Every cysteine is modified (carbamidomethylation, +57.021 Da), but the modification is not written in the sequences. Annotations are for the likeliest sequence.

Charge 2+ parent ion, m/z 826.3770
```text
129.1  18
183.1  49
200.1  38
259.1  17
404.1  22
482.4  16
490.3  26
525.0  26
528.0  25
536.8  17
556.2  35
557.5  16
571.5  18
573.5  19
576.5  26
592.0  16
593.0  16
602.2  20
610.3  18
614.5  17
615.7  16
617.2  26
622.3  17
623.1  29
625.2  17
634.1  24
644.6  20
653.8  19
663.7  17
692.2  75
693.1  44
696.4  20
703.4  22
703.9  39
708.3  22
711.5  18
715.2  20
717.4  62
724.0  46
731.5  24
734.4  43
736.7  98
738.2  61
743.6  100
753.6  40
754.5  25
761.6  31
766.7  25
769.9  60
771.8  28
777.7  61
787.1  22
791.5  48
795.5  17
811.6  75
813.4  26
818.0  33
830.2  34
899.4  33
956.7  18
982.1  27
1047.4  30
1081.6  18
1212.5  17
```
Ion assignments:
200.1	a2
404.1	y4
129.1	y1-H2O
Candidates, best first:
  QVENFEEEENTGVK (confidence 0.60)
  other (confidence 0.40)
Observed mass: 1650.739 Da

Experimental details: Derived from Trichodesmium erythraeum IMS101. The sample: strain: IMS101. The peptides come from proteins digested with trypsin. Measurements were performed with Orbitrap Fusion as the instrument. The fragment scans are low resolution (about ±0.5 m/z).